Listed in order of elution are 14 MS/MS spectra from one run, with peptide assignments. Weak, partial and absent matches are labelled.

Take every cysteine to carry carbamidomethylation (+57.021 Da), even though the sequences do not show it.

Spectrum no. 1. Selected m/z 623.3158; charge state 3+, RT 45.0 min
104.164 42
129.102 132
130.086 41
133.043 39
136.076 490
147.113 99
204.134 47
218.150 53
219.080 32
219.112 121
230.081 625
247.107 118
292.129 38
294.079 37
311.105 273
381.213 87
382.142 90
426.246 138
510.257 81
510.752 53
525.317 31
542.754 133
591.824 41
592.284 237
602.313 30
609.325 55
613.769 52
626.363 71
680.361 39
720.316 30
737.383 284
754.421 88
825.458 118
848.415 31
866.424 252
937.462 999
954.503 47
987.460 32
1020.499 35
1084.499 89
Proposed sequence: no reliable match
Several fragments fit a peptide of similar m/z: YM[Oxidation]AEGAVEYAK (2+, m/z 624.28): 147.113 [y1] | 218.150 [y2] | 311.105 [b2] | 381.213 [y3] | 382.142 [b3] | 510.257 [y4] | 609.325 [y5] | 680.361 [y6] | 737.383 [y7] | 866.424 [y8] | 937.462 [y9] | 1084.499 [y10]

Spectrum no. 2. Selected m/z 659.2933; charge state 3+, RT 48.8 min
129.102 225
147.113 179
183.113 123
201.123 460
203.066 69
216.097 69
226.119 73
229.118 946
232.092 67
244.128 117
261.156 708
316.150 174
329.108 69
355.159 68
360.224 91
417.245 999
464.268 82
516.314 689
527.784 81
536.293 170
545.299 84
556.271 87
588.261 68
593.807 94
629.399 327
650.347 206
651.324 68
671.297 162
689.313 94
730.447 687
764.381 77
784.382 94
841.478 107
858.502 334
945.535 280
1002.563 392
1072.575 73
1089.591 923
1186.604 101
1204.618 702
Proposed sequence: none found
Several fragments fit a peptide of similar m/z: IDSGSQTIVGVNK (2+, m/z 659.35): 147.113 [y1] | 229.118 [b2] | 261.156 [y2] | 316.150 [b3] | 360.224 [y3] | 417.245 [y4] | 516.314 [y5] | 588.261 [b6] | 629.399 [y6] | 689.313 [b7] | 730.447 [y7] | 858.502 [y8] | 945.535 [y9] | 1002.563 [y10] | 1089.591 [y11] | 1204.618 [y12]

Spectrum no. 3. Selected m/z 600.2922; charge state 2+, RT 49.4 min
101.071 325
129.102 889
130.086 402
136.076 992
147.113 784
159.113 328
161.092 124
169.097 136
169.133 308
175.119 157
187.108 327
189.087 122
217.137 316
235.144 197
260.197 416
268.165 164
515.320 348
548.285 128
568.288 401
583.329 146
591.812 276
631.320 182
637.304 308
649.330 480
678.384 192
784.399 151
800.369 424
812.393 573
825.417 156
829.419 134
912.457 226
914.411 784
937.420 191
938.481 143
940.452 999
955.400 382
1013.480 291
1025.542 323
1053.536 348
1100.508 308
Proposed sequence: VSVNYNNSFR
P(correct): 98%
Annotation: 136.076 [imm. Y] | 159.113 [a2] | 169.097 [b2-H2O] | 175.119 [y1] | 187.108 [b2] | 268.165 [b3-H2O] | 637.304 [y5] | 800.369 [y6] | 914.411 [y7] | 1013.480 [y8] | 1100.508 [y9]
Probable second peptide in the scan: RDLYTYQLK (2+, m/z 600.32): 147.113 [y1] | 260.197 [y2] | 548.285 [b4] | 649.330 [b5] | 812.393 [b6] | 940.452 [b7] | 1053.536 [b8]

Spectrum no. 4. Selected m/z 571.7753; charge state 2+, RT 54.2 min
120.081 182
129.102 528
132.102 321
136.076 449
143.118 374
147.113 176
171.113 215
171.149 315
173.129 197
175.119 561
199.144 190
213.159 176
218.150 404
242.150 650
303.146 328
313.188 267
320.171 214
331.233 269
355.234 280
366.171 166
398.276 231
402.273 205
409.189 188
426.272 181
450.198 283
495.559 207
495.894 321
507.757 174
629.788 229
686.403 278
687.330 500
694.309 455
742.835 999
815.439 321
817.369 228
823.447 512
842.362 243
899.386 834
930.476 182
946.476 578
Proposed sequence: DPNEGRETPK
P(correct): 30%
Annotation: 129.102 [y1-H2O] | 147.113 [y1] | 450.198 [b8++] | 899.386 [b8] | 930.476 [y8]

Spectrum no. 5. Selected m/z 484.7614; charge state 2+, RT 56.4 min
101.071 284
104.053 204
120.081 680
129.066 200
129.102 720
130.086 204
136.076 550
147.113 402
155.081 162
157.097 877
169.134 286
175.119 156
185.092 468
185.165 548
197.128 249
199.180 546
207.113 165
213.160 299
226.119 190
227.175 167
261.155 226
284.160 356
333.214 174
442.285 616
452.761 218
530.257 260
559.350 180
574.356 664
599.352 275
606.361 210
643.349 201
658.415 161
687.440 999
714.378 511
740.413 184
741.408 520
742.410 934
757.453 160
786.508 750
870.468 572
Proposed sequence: GAAYFAQLK
P(correct): 50%
Annotation: 101.071 [a2] | 120.081 [imm. F] | 129.066 [b2] | 129.102 [y1-H2O] | 130.086 [y1-NH3] | 136.076 [imm. Y] | 147.113 [y1] | 606.361 [y5]

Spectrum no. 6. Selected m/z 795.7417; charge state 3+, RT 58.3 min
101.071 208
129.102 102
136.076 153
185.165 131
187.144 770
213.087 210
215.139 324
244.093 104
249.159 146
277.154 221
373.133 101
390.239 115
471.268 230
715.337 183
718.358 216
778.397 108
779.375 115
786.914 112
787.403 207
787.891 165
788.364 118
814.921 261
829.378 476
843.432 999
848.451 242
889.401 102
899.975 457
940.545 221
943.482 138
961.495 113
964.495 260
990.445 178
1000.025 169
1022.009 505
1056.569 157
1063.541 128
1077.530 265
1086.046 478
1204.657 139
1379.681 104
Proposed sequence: TIQDELGGGGQEQEIEELRRK
P(correct): 90%
Annotation: 101.071 [imm. Q] | 129.102 [y1-H2O] | 187.144 [a2] | 215.139 [b2] | 244.093 [internal-QD] | 373.133 [internal-QDE] | 814.921 [y14++] | 843.432 [y15++] | 899.975 [y16++] | 964.495 [y17++] | 1022.009 [y18++] | 1077.530 [y19-NH3++] | 1086.046 [y19++]
Probable second peptide in the scan: GIRGDSENPDSESDSISEVYTPTIQKEPK (4+, m/z 795.38): 715.337 [b7] | 829.378 [b8] | 940.545 [y8] | 1204.657 [y10]

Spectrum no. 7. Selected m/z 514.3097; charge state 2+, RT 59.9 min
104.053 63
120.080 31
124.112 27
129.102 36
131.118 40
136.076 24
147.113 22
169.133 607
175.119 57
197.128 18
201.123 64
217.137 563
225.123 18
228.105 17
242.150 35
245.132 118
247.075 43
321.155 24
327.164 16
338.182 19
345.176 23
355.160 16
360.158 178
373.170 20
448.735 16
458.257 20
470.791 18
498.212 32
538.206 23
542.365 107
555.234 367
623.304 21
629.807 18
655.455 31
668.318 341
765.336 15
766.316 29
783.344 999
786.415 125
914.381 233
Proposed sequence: SVDAIPGIKK
P(correct): 50%
Annotation: 129.102 [y1-H2O] | 147.113 [y1] | 345.176 [a4] | 355.160 [b4-H2O] | 373.170 [b4] | 470.791 [y9++] | 542.365 [y5] | 655.455 [y6]
Probable second peptide in the scan: LMDIGCYR (2+, m/z 514.24): 175.119 [y1] | 245.132 [b2] | 338.182 [y2] | 360.158 [b3] | 498.212 [y3] | 555.234 [y4] | 668.318 [y5] | 783.344 [y6] | 914.381 [y7]

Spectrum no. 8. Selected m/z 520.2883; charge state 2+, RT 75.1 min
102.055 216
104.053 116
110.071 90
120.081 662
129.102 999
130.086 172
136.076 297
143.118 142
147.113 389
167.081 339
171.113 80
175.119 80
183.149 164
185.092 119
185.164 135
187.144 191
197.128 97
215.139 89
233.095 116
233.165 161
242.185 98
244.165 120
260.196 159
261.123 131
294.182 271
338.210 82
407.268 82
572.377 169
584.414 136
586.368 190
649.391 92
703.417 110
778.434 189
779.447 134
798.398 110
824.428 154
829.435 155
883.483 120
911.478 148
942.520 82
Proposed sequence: no confident match

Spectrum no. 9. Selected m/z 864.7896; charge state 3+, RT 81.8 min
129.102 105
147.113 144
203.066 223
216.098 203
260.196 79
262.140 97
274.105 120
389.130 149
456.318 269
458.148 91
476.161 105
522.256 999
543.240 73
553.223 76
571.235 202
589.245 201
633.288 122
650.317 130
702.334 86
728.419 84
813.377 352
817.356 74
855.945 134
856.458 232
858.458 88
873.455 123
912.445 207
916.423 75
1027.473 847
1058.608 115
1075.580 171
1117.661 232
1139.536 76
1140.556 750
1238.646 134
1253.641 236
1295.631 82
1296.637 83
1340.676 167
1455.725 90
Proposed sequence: no confident match
Several fragments fit a peptide of similar m/z: SDANSLIDVYQPYDK (2+, m/z 864.41): 147.113 [y1] | 203.066 [b2] | 262.140 [y2] | 274.105 [b3] | 522.256 [y4] | 650.317 [y5] | 813.377 [y6] | 912.445 [y7] | 1027.473 [y8] | 1140.556 [y9] | 1253.641 [y10] | 1340.676 [y11]

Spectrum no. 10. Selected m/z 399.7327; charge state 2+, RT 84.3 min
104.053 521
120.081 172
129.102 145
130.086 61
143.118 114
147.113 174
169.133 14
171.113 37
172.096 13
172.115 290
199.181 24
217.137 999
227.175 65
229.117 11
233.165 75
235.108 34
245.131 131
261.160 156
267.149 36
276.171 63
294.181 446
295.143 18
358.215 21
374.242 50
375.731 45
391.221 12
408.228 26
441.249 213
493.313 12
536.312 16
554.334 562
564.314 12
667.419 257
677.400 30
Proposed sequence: none found

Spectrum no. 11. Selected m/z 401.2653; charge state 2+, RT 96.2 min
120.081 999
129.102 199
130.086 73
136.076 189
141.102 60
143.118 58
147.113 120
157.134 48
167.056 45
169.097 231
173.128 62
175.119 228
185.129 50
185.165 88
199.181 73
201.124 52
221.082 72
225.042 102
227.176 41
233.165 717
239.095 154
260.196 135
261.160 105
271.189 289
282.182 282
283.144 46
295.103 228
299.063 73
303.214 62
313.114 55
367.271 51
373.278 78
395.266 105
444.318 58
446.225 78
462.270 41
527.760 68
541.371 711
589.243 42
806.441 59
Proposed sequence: FLPAILK
P(correct): 85%
Annotation: 120.081 [imm. F] | 129.102 [y1-H2O] | 130.086 [y1-NH3] | 141.102 [internal-PA-CO] | 147.113 [y1] | 157.134 [internal-AI-CO] | 169.097 [internal-PA] | 185.129 [internal-AI] | 199.181 [internal-IL-CO] | 227.176 [internal-IL] | 233.165 [a2] | 260.196 [y2] | 261.160 [b2] | 271.189 [y5++] | 282.182 [internal-LPA] | 373.278 [y3] | 395.266 [internal-LPAI] | 444.318 [y4] | 541.371 [y5]

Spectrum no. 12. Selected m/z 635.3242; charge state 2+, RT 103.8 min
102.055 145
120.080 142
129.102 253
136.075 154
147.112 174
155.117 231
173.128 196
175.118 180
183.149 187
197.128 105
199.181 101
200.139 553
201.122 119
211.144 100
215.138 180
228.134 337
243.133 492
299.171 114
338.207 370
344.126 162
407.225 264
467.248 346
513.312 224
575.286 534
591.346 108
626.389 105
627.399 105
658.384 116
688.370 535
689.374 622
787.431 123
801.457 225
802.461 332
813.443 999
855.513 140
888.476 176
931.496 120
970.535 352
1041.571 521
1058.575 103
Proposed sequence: unidentified

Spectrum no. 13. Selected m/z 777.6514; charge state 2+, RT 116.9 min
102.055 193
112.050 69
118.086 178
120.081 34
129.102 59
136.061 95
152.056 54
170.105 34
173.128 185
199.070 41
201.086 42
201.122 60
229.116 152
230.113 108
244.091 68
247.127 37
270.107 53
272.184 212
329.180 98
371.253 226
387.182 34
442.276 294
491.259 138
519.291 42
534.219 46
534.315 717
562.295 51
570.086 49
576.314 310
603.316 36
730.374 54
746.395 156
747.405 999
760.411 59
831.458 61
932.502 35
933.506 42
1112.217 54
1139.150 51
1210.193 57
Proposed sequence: no confident match

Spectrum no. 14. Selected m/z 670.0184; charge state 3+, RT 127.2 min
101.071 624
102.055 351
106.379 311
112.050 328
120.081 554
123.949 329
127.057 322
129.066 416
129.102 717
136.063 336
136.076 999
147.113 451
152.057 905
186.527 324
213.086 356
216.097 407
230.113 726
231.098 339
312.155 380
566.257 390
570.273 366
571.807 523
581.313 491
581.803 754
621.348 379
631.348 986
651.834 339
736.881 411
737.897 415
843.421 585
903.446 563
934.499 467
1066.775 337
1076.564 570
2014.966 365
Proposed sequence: no reliable match

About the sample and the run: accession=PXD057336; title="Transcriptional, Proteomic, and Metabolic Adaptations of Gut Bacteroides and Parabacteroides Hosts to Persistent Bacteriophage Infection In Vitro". The protein sample was treated with trypsin for digestion. Setup: Orbitrap Exploris 480, HCD.